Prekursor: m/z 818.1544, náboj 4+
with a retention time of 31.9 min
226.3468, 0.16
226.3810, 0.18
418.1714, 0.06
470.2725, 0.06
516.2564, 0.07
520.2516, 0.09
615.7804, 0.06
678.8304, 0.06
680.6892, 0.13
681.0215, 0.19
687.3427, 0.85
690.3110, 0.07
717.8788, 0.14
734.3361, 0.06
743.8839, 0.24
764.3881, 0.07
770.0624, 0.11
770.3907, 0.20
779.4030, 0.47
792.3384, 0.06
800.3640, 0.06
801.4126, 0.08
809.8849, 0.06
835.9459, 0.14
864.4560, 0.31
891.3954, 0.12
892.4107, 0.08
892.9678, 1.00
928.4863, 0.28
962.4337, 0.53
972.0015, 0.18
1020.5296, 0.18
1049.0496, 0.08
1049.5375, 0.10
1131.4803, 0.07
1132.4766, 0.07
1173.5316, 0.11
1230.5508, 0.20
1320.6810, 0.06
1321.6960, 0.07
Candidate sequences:
1) GAQGEPHDVAPNGPSAGGLAIPQSSSSSSRPPTR (0.90)
Modified residues: none
Elemental formula: C135H217N45O50
Backbone bonds with an ion: 13 of 33
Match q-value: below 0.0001
From protein: Serine/threonine-protein kinase PAK 4 (PAK4, O96013)
Protein's organism: Homo sapiens
Observed mass: 3268.588 Da
Peak labels:
y4 470.2725
y13^2+ 687.3427
y14^2+ 743.8839
y15^2+ 779.4030
y16^2+ 835.9459
y17^2+ 864.4560
y18^2+ 892.9678
y19^2+ 928.4863
y20^2+ 972.0015
y21^2+ 1020.5296
y21^3+ 680.6892
y24^3+ 770.0624
b9 891.3954
b10 962.4337
b12 1173.5316
b13 1230.5508
b13^2+ 615.7804
b18^2+ 800.3640
y13-NH3^2+ 678.8304
b16-H2O^2+ 734.3361
internal PHDVA 520.2516
y21^3+ iso1 681.0215
y24^3+ iso1 770.3907

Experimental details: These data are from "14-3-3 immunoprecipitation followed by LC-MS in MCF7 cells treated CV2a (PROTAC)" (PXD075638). The sample was sourced from Homo sapiens. Sample conditions: strain: MCF7; material: cells; extract: pan-14-3-3 immunoprecipitation. Protein digestion was performed with trypsin. Instrument and fragmentation method: Orbitrap Exploris 480, HCD.